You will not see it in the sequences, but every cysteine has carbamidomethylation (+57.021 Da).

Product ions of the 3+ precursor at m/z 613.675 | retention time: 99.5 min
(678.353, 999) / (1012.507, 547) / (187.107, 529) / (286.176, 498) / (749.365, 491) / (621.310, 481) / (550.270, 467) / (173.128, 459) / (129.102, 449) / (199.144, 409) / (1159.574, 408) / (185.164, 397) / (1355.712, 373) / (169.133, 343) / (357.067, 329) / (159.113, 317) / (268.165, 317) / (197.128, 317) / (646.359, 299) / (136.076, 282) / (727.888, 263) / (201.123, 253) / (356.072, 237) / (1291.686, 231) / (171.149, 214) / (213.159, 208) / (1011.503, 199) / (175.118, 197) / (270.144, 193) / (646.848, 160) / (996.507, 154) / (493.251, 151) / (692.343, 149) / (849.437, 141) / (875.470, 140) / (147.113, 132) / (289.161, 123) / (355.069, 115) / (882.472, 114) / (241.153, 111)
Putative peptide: VSVVVPVYNAM[Oxidation]EFLKK (confidence 0.99)
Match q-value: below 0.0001 | Protein's organism: Bacillus atrophaeus | Residues whose order the peaks leave open: V1-S2, P6-V7, A10-K15
Matched peaks: 678.353 = y11²⁺ | 187.107 = b2 | 286.176 = b3 | 621.310 = y10-NH3²⁺ | 129.102 = y1-H2O | 1159.574 = y9 | 159.113 = a2 | 268.165 = b3-H2O | 646.359 = y11-CH4SO²⁺ | 136.076 = imm. Y | 727.888 = y12²⁺ | 996.507 = y8 | 147.113 = y1 | 882.472 = y7
Looks chimeric with: SISISVAGGGGGFGAAGGFGGR (3+, m/z 613.64): 175.118 = y1 | 201.123 = b2 | 289.161 = y3 | 493.251 = y5 | 550.270 = y6 | 692.343 = y8 | 749.365 = y9

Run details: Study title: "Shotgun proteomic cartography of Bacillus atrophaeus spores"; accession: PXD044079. The biological material was derived from Bacillus atrophaeus ATCC 9372. Recorded for this sample: strain: ATCC 9372; material: spores; extract: SDS-PAGE single band, trypsin digest. Proteins were digested with trypsin. Instrument for these spectra: Q Exactive HF.